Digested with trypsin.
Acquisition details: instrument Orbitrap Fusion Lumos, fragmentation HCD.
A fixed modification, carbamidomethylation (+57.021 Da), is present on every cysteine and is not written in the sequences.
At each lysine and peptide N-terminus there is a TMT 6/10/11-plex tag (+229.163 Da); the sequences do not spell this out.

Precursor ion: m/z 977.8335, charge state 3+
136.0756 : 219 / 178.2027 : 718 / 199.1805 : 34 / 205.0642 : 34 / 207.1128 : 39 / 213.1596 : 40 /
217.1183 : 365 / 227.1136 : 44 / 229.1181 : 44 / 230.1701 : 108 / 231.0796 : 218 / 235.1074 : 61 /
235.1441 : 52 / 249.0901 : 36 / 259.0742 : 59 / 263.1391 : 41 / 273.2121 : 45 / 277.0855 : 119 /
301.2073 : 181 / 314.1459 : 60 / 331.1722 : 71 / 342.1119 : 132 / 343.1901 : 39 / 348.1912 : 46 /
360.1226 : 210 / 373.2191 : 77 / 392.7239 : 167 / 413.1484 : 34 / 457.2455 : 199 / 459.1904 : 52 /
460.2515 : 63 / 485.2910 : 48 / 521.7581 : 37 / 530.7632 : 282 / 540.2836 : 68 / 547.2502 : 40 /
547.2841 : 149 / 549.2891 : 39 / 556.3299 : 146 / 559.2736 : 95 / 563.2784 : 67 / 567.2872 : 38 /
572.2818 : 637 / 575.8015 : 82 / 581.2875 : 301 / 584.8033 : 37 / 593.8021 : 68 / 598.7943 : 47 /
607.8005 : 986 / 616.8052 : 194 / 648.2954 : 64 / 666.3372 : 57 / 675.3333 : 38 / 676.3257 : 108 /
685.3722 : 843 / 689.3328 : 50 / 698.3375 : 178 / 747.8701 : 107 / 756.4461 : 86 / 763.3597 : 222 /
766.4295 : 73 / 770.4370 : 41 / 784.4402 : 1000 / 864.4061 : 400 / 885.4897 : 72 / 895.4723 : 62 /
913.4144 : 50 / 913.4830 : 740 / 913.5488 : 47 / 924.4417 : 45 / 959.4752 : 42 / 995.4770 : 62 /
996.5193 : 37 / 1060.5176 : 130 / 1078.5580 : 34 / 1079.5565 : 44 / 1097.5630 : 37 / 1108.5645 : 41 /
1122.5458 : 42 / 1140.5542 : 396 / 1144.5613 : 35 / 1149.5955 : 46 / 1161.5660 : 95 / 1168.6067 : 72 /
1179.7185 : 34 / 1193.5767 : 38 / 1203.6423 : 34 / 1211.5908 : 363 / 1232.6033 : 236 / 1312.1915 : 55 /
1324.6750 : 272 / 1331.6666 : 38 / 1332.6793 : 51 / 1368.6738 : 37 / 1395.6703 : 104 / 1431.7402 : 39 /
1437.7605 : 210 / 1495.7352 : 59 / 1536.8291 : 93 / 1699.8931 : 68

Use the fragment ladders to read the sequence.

The precursor has m/z 977.8335 and charge 3+, which gives a neutral mass of 2930.479 Da.

y series, read from the C-terminus, starting from water plus a proton (19.018):
y2 217.1183: +198.1005 = possibly P + T (order not shown)
y3 373.2191: +156.1008 = R
y4 460.2515: +87.0324 = S
y5 547.2841: +87.0326 = S
y6 676.3257: +129.0416 = E
y7 763.3597: +87.0340 = S
y8 864.4061: +101.0464 = T
y10 1140.5542: +276.1481 = possibly L/I + Y (order not shown)
y11 1211.5908: +71.0366 = A
y12 1324.6750: +113.0842 = L/I
y13 1437.7605: +113.0855 = L/I
y14 1536.8291: +99.0686 = V
y15 1699.8931: +163.0640 = Y
Remaining mass between the last y ion and MH+: 1231.59 = a gap of unknown composition

b series (read from the N-terminus; start 1.007, a proton):
b1 301.2073: +300.2000 = A with the terminal +229.16
b3 485.2910: +184.0837 = possibly P + S (order not shown)
b4 556.3299: +71.0389 = A
b5 685.3722: +129.0423 = E
b6 784.4402: +99.0680 = V
b7 913.4830: +129.0428 = E
b8 1060.5176: +147.0346 = M(+15.99)
b9 1161.5660: +101.0484 = T
b10 1232.6033: +71.0373 = A
b11 1395.6703: +163.0670 = Y

What the steps support is A(184.0837 Da)AEVEM(+15.99)TAYVLLA(276.1481 Da)TSESSR(198.1005 Da); they leave the rest open. Read L as L or I.

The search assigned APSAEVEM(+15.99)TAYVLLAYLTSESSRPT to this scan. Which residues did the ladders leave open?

184.0837 = PS (calculated 184.085)
276.1481 = YL (calculated 276.147)
198.1005 = PT (calculated 198.100)
The whole peptide comes to 2930.479 Da, against 2930.479 measured.

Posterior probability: 0.99
Marked peaks: 217.1183 is y2, 373.2191 is y3, 460.2515 is y4, 547.2841 is y5, 676.3257 is y6, 763.3597 is y7, 864.4061 is y8, 1140.5542 is y10, 1211.5908 is y11, 1324.6750 is y12, 1437.7605 is y13, 1536.8291 is y14, 1699.8931 is y15, 301.2073 is b1, 485.2910 is b3, 556.3299 is b4, 685.3722 is b5, 784.4402 is b6, 913.4830 is b7, 1060.5176 is b8, 1161.5660 is b9, 1232.6033 is b10, 1395.6703 is b11, 959.4752 is y9-H2O, 1122.5458 is y10-H2O, 1193.5767 is y11-H2O, 766.4295 is b6-H2O, 895.4723 is b7-H2O, 996.5193 is b8-CH4SO, 1097.5630 is b9-CH4SO, 1168.6067 is b10-CH4SO, 1331.6666 is b11-CH4SO, 273.2121 is a1, 756.4461 is a6, 885.4897 is a7, 207.1128 is internal AY-CO, 213.1596 is internal VL, 229.1181 is internal EV, 231.0796 is internal M(+15.99)T-H2O, 235.1074 is internal AY, 235.1441 is internal YV-CO, 249.0901 is internal M(+15.99)T, 259.0742 is internal EM(+15.99)-H2O, 263.1391 is internal YV, 277.0855 is internal EM(+15.99), 331.1722 is internal SSR, 348.1912 is internal LAY, 136.0756 is immonium Y, 230.1701 is whole tag, 1332.6793 is b11-CH4SO isotope